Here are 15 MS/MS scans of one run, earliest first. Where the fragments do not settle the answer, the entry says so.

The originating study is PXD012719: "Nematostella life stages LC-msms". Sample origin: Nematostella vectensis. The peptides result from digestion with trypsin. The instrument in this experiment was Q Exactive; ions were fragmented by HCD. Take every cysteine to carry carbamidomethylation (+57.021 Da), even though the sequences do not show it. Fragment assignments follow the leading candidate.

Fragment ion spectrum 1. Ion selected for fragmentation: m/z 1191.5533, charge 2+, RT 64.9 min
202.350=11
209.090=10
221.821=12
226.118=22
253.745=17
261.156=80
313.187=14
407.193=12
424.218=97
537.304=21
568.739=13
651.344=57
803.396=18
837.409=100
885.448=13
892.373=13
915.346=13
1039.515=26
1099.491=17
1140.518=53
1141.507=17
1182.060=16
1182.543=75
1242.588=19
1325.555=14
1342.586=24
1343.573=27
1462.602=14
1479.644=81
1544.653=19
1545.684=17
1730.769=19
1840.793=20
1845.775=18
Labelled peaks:
- 261.156: y2 +NK
- 424.218: y3 +Y
- 537.304: y4 +L
- 651.344: y5 +N
- 837.409: y7 +GE
- 1140.518: y10 +TSD
- 1342.586: y12 +SD
- 1479.644: y13 +H
- 313.187: b3 +LAQ
- 803.396: b7
- 1039.515: b9 +VH
- 1730.769: b16
- 407.193: y3-NH3
- 1325.555: y12-NH3
- 1462.602: y13-NH3
- 885.448: b8-NH3
- 1182.060: prec-H2O^2
- 1182.543: prec-NH3^2
Possible peptides: {"LAQTQNFVHSDTSDGENLYNK with an M+1 precursor": "60%", "LAQTQN[+0.9840]FVHSDTSDGENLYNK": "35%"}

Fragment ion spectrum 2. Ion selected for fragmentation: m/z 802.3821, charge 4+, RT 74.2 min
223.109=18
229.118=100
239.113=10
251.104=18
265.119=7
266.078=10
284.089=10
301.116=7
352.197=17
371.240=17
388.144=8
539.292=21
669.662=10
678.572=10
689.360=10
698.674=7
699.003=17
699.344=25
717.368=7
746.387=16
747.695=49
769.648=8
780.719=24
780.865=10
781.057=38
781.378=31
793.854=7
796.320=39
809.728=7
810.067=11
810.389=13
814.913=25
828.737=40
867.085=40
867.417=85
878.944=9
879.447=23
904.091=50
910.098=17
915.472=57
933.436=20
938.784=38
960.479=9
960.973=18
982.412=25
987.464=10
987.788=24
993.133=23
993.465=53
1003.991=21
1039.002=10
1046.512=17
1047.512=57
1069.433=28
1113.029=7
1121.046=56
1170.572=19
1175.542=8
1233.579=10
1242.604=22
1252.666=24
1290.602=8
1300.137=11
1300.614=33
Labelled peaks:
- 539.292: y9^2
- 689.360: y12^2 +GKD
- 746.387: y13^2 +N
- 814.913: y14^2 +H
- 878.944: y15^2 +Q
- 960.479: y16^2 +Y
- 1003.991: y17^2 +S
- 669.662: y17^3
- 1047.512: y18^2 +S
- 698.674: y18^3
- 1121.046: y19^2 +F
- 747.695: y19^3
- 1170.572: y20^2 +V
- 780.719: y20^3
- 809.728: y21^3 +S
- 1242.604: y22^2 +G
- 828.737: y22^3
- 867.085: y23^3 +D
- 938.784: y25^3 +SQ
- 993.133: y26^3 +Y
- 229.118: b2 +VE
- 1039.002: y18-NH3^2
- 223.109: YS-CO internal
- 251.104: YS internal
- 301.116: QDG internal
- 388.144: SQDG internal
- 699.003: y18^3 13C
- 781.057: y20^3 13C
- 810.067: y21^3 13C
- 867.417: y23^3 13C
- 879.447: y15^2 13C
- 960.973: y16^2 13C
- 993.465: y26^3 13C
Possible peptides: {"VEYSQDGSVFSSYQHNGKDVIFTGNRDR with an M+1 precursor": "98%"}

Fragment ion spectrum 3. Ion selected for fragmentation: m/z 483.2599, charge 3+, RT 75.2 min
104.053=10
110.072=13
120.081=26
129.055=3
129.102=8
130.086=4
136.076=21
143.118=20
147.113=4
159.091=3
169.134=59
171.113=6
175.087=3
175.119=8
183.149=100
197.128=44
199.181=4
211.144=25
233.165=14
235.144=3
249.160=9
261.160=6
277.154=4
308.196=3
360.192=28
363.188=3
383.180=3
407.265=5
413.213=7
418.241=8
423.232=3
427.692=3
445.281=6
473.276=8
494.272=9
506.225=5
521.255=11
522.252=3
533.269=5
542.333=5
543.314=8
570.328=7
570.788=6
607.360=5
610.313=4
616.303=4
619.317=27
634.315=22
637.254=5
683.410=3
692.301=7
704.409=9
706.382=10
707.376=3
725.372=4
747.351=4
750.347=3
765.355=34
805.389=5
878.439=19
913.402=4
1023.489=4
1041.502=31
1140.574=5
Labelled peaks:
- 147.113: y1 +K
- 418.241: y3 +RD
- 533.269: y4 +D
- 634.315: y5 +T
- 765.355: y6 +M
- 383.180: y6^2
- 878.439: y7 +I
- 1041.502: y8 +Y
- 521.255: y8^2
- 1140.574: y9 +V
- 570.788: y9^2
- 619.317: y10^2 +P
- 413.213: y10^3
- 211.144: b2 +PL
- 308.196: b3 +P
- 407.265: b4 +V
- 570.328: b5 +Y
- 683.410: b6 +I
- 129.102: y1-H2O
- 130.086: y1-NH3
- 616.303: y5-H2O
- 747.351: y6-H2O
- 1023.489: y8-H2O
- 610.313: y10-H2O^2
- 183.149: a2
- 542.333: a5
- 169.134: PV-CO internal
- 197.128: PV internal
- 249.160: YI-CO internal
- 277.154: YI internal
- 360.192: PVY internal
- 473.276: LPVY internal
- 104.053: M immonium
- 136.076: Y immonium
Possible peptides: {"PLPVYIMTDRDK": "99%"}

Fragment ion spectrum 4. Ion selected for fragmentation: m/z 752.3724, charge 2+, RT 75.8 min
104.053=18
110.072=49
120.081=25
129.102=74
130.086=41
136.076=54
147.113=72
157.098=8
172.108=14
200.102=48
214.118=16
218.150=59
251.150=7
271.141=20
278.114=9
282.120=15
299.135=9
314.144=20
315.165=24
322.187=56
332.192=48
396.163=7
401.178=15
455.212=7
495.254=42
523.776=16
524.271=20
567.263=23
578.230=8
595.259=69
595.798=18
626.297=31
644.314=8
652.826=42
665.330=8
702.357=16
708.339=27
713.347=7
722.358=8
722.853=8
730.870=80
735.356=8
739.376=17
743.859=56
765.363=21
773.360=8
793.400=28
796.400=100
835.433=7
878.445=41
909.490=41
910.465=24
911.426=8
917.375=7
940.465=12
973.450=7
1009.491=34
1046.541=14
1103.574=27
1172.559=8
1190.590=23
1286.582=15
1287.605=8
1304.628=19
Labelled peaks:
- 147.113: y1 +K
- 218.150: y2 +A
- 332.192: y3 +N
- 495.254: y4 +Y
- 626.297: y5 +M
- 739.376: y6 +L
- 796.400: y7 +G
- 909.490: y8 +L
- 1046.541: y9 +H
- 523.776: y9^2
- 1103.574: y10 +G
- 1190.590: y11 +S
- 595.798: y11^2
- 1304.628: y12 +N
- 652.826: y12^2
- 702.357: y13^2 +V
- 200.102: b2 +[+43.0058]-GV
- 314.144: b3 +N
- 401.178: b4 +S
- 595.259: b6 +GH
- 708.339: b7 +L
- 765.363: b8 +G
- 878.445: b9 +L
- 1009.491: b10 +M
- 1172.559: b11 +Y
- 1286.582: b12 +N
- 129.102: y1-H2O
- 130.086: y1-NH3
- 315.165: y3-NH3
- 722.358: y6-NH3
- 1287.605: y12-NH3
- 644.314: y12-NH3^2
- 578.230: b6-NH3
- 172.108: a2
- 567.263: a6
- 743.859: prec-NH3^2
- 214.118: VN internal
- 251.150: HL internal
- 278.114: YN internal
- 282.120: SGH internal
- 396.163: NSGH internal
- 104.053: M immonium
- 110.072: H immonium
- 136.076: Y immonium
Possible peptides: {"[+43.0058]-GVNSGHLGLMYNAK": "85%"}

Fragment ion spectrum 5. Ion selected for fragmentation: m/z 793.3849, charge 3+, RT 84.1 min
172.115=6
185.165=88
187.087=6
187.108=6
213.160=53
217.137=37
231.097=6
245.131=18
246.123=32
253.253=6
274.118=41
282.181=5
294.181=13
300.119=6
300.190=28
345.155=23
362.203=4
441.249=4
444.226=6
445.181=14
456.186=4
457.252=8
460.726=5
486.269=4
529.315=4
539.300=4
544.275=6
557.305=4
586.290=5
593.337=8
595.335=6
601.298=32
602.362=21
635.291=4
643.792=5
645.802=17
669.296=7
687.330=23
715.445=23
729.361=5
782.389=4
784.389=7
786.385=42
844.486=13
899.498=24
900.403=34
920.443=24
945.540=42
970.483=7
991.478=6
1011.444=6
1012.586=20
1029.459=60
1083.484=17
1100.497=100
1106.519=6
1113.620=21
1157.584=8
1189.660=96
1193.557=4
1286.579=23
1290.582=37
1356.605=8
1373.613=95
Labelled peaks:
- 593.337: y5
- 920.443: y8 +PDD
- 460.726: y8^2
- 991.478: y9 +A
- 1106.519: y10 +D
- 1193.557: y11 +S
- 1290.582: y12 +P
- 645.802: y12^2
- 187.087: b3^2 +EDK
- 544.275: b11^2
- 729.361: b15^2
- 782.389: b8-H2O
- 970.483: b10-H2O
Possible peptides: {"EDKGTGIVTSVPSDAPDDYAALR with an M+1 precursor": "85%"}

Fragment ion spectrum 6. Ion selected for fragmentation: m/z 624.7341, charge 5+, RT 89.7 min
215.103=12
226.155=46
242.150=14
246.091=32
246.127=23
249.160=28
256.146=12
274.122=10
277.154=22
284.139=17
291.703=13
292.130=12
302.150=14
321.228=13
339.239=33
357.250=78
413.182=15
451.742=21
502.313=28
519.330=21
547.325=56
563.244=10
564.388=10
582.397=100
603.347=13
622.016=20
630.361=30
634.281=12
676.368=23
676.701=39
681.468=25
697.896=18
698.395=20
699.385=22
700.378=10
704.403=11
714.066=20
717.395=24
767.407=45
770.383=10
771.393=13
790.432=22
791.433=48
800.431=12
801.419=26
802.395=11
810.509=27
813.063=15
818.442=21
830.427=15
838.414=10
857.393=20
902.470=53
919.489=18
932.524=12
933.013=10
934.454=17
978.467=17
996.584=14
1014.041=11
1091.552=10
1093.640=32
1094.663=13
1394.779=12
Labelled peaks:
- 357.250: y3 +PLK
- 582.397: y5 +PK
- 291.703: y5^2
- 681.468: y6 +V
- 810.509: y7 +E
- 996.584: y8 +W
- 1093.640: y9 +P
- 547.325: y9^2
- 1394.779: y12 +PGF
- 697.896: y12^2
- 932.524: y16^2
- 622.016: y16^3
- 1014.041: y17^2 +Y
- 676.368: y17^3
- 714.066: y18^3 +L
- 767.407: y19^3 +C
- 226.155: b2 +KP
- 339.239: b3 +I
- 630.361: b5 +YQ
- 717.395: b6 +S
- 818.442: b7 +T
- 978.467: b8 +C
- 1091.552: b9 +L
- 813.063: b20^3
- 321.228: b3-H2O
- 699.385: b6-H2O
- 800.431: b7-H2O
- 801.419: b7-NH3
- 246.127: CL-CO internal
- 249.160: IY-CO internal
- 256.146: PW-CO internal
- 274.122: CL internal
- 277.154: IY internal
- 284.139: PW internal
- 292.130: YQ internal
- 302.150: PGF internal
- 413.182: PWE internal
- 676.701: y17^3 13C
- 698.395: y12^2 13C
Possible peptides: {"KPIYQSTCLYGHFKPGFPWEVPKPLK with an M+2 precursor": "99%"}

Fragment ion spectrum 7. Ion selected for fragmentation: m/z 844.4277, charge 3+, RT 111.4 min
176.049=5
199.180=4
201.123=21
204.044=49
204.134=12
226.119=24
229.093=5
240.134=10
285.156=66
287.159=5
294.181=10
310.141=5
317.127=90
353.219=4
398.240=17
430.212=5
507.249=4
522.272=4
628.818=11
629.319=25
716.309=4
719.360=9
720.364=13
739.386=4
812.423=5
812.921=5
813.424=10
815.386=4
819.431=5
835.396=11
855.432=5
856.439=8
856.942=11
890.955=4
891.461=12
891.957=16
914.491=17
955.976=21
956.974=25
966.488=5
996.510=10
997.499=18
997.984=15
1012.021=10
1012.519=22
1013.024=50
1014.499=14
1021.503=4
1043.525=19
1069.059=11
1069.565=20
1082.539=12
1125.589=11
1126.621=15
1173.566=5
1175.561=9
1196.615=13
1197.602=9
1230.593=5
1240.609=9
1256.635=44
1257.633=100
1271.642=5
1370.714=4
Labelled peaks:
- 204.134: y2 +GK
- 201.123: b2 +SI
- 1125.589: b10
- 1240.609: b11 +D
- 1021.503: b18^2
Possible peptides: {"SIDLRPSDLQDKMEDINAWVGK with an M+1 precursor": "40%"}

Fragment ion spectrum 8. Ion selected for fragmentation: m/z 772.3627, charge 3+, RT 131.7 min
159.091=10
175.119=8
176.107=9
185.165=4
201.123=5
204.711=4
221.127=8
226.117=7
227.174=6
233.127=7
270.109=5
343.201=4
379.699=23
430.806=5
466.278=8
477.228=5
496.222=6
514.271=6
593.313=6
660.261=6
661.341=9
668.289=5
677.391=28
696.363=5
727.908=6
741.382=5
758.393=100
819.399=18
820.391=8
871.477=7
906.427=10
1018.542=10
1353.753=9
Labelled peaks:
- 175.119: y1 +R
- 514.271: y5
- 661.341: y6 +F
- 758.393: y7 +P
- 379.699: y7^2
- 871.477: y8 +L
- 1018.542: y9 +F
Possible peptides: {"FGPGSDDTITSSMFLPFANGPR with an M+1 precursor": "90%"}

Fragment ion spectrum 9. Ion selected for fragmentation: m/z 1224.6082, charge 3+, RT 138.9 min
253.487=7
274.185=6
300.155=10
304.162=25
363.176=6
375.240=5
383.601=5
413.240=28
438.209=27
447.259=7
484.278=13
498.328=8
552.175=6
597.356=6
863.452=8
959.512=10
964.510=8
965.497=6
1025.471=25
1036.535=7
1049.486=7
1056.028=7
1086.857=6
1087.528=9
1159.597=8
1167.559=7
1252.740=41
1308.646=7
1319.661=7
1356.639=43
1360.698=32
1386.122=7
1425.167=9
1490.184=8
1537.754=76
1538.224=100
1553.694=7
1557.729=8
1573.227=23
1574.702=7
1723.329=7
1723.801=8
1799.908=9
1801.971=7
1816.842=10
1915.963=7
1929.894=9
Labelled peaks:
- 304.162: y2 +ER
- 438.209: y6^2
- 1356.639: y21^2
- 1425.167: y22^2 +H
- 1573.227: y25^2 +APQ
- 413.240: b4
- 597.356: b6 +IA
- 300.155: IAD internal
- 363.176: PQH internal
Possible peptides: {"LIADIAPQHPFAITVFENYLYYTDWNRDER with an M+1 precursor": "55%"}

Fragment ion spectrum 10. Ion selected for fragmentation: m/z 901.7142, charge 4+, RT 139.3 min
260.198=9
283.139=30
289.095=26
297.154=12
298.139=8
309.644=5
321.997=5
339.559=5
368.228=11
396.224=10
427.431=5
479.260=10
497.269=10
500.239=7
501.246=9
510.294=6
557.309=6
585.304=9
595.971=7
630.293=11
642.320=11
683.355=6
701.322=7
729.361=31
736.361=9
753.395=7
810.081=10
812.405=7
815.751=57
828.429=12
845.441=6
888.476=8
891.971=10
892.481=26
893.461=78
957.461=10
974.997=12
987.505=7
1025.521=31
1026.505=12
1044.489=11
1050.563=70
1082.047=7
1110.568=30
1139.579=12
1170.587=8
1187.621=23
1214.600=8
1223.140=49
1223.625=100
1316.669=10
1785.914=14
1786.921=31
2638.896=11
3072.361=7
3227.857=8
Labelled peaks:
- 260.198: y2 +LK
- 753.395: y6
- 1050.563: y9 +PSI
- 1187.621: y10 +H
- 1785.914: y16
- 893.461: y16^2
- 595.971: y16^3
- 974.997: y17^2 +Y
- 1025.521: y18^2 +T
- 1082.047: y19^2 +L
- 1110.568: y20^2 +G
- 1223.140: y22^2 +PQ
- 815.751: y22^3
- 289.095: b3 +GAC
- 501.246: b5 +VL
- 630.293: b6 +E
- 729.361: b7 +V
- 828.429: b8 +V
- 957.461: b9 +E
- 1044.489: b10 +S
- 736.361: y6-NH3
- 1170.587: y10-NH3
- 585.304: y10-H2O^2
- 1214.600: y22-NH3^2
- 1026.505: b10-H2O
- 1139.579: b11-H2O
- 1316.669: b25-NH3^2
- 283.139: PQG internal
- 396.224: IPQG internal
- 497.269: PQGLT internal
- 1786.921: y16 13C
Possible peptides: {"GACVLEVVESIPQGLTYPSSEVVHPSIYSGWLK with an M+2 precursor": "98%"}

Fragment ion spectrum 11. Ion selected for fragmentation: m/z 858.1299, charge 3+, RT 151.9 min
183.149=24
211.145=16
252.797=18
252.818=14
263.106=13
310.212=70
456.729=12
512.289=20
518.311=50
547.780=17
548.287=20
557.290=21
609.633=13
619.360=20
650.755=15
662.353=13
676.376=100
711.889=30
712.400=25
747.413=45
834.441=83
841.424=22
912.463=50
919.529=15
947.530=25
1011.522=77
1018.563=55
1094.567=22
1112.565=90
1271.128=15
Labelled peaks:
- 518.311: y4
- 619.360: y5 +T
- 676.376: y6 +G
- 747.413: y7 +A
- 834.441: y8 +S
- 947.530: y9 +L
- 1018.563: y10 +A
- 841.424: b7
- 912.463: b8 +A
- 456.729: b8^2
- 1011.522: b9 +V
- 1112.565: b10 +T
- 1094.567: b10-H2O
- 547.780: b10-H2O^2
- 548.287: b10-NH3^2
- 183.149: PI-CO internal
- 211.145: PI internal
- 310.212: PIV internal
- 512.289: PIVMA internal
Possible peptides: {"HLYDQLAAVTPIVMALSAGTPVFR with an M+2 precursor": "90%"}

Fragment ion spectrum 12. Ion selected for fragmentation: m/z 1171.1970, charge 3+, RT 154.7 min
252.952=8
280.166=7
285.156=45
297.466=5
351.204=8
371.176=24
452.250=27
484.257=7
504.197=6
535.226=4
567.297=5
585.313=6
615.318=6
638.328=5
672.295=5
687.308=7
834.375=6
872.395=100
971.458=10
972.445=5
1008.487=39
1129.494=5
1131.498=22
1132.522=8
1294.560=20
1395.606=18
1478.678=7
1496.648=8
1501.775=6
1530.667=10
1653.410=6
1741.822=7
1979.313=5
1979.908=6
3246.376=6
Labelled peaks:
- 351.204: y3 +FGK
- 452.250: y4 +T
- 615.318: y5 +Y
- 872.395: y7 +PC
- 971.458: y8 +V
- 1131.498: y9 +C
- 1294.560: y10 +Y
- 1395.606: y11 +T
- 1496.648: y12 +T
- 1979.908: y16
- 1530.667: b14
- 687.308: b7-NH3
- 834.375: b8-NH3
- 285.156: NGL internal
- 371.176: PLC internal
- 484.257: IPLC internal
Possible peptides: {"GQFSNGLFGCFSDIPLCLTTYCVPCYTFGK with an M+2 precursor": "85%", "GQFSN[+0.9840]GLFGCFSDIPLCLTTYCVPCYTFGK with an M+1 precursor": "5%"}

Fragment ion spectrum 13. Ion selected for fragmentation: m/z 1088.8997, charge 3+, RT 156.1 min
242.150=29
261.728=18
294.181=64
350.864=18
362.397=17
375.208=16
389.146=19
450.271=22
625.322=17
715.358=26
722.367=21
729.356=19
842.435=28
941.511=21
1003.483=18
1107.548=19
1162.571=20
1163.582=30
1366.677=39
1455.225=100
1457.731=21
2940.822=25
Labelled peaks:
- 294.181: y2 +FK
- 450.271: y4 +GV
- 1162.571: y11
- 1366.677: y13 +GF
- 242.150: b2 +IQ
- 715.358: b7
- 1163.582: y11 13C
Possible peptides: {"IQSSGLEPNLTTMALVIQGFGQNGDIQGVFK with an M+2 precursor": "60%"}

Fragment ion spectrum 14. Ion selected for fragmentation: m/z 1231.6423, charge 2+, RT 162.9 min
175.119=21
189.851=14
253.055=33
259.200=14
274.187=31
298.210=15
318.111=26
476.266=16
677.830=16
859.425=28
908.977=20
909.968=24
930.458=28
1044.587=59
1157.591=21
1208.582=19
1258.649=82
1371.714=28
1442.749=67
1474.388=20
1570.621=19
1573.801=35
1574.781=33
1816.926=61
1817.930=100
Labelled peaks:
- 175.119: y1 +R
- 274.187: y2 +V
- 859.425: y7
- 930.458: y8 +A
- 1157.591: y10 +NL
- 1258.649: y11 +T
- 1371.714: y12 +L
- 1442.749: y13 +A
- 1573.801: y14 +M
Possible peptides: {"GLLQYEALMALTNLAQLNDDVR with an M+1 precursor": "90%"}

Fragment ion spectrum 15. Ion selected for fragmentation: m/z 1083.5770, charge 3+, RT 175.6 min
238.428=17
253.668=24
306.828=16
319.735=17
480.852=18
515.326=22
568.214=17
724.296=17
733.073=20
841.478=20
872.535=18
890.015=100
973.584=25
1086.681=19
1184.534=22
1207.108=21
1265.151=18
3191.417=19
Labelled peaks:
- 515.326: y4
- 872.535: y7 +MIL
- 973.584: y8 +T
- 1086.681: y9 +I
- 841.478: y16^2
- 890.015: y17^2 +P
Possible peptides: {"ALASDVGDLNM[+15.9949]YTTPPPSSGAVITMILNILR with an M+2 precursor": "55%"}